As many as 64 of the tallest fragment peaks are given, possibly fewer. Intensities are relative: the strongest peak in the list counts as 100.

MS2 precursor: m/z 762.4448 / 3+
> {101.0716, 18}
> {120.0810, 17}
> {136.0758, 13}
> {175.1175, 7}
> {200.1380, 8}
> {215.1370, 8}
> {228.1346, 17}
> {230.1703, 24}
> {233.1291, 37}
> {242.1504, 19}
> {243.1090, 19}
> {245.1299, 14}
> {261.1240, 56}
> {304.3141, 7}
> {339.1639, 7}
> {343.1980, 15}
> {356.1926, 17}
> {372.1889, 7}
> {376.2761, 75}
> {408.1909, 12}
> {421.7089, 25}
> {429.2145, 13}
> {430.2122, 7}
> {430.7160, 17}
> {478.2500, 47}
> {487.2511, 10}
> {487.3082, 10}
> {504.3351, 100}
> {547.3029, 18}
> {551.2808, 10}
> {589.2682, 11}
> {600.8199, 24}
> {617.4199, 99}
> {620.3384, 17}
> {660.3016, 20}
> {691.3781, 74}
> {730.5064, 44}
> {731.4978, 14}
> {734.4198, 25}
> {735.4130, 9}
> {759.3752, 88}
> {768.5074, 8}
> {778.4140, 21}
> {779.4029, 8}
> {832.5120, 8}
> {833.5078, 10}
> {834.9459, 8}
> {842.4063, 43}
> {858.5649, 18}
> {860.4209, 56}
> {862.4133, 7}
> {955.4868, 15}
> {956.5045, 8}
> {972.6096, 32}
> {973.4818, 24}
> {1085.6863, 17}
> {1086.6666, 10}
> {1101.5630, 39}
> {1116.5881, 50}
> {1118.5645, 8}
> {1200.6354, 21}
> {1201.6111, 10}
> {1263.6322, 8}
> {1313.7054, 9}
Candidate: [TMT6plex]-EN[Deamidated]DAVTIQVLNQLIQK[TMT6plex] (95%)
Elemental formula: C95[13C]8H175N23[15N]2O32 | Monoisotopic mass: 2284.3044 Da | Cleavages seen: 12 of 15 | Organism: Rattus norvegicus | Observed mass: 2284.313 Da
Identified fragments:
| m/z | ion |
|---|---|
| 101.0716 | imm Q |
| 200.1380 | int QV-CO |
| 228.1346 | int QV |
| 230.1703 | cleaved tag |
| 242.1504 | int IQ |
| 243.1090 | int NQ |
| 343.1980 | int TIQ |
| 356.1926 | int LNQ |
| 376.2761 | y1 |
| 487.3082 | y2-NH3 |
| 504.3351 | y2 |
| 589.2682 | b3 |
| 617.4199 | y3 |
| 660.3016 | b4 |
| 730.5064 | y4 |
| 759.3752 | b5 |
| 842.4063 | b6-H2O |
| 858.5649 | y5 |
| 860.4209 | b6 |
| 955.4868 | b7-H2O |
| 972.6096 | y6 |
| 1085.6863 | y7 |
| 1101.5630 | b8 |
| 1200.6354 | b9 |
| 1313.7054 | b10 |

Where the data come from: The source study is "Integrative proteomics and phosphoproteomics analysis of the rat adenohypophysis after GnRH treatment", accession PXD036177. The specimen is from Rattus norvegicus. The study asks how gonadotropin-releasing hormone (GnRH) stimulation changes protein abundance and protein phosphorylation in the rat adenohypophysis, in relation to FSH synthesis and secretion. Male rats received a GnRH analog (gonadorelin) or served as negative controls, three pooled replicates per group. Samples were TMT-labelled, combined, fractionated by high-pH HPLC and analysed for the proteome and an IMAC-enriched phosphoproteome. The sample: material: adenohypophysis; multiplexed conditions: negative control and GnRH (gonadorelin) treated. Protein cleavage by trypsin. Instrument: Q Exactive HF; fragmentation: HCD.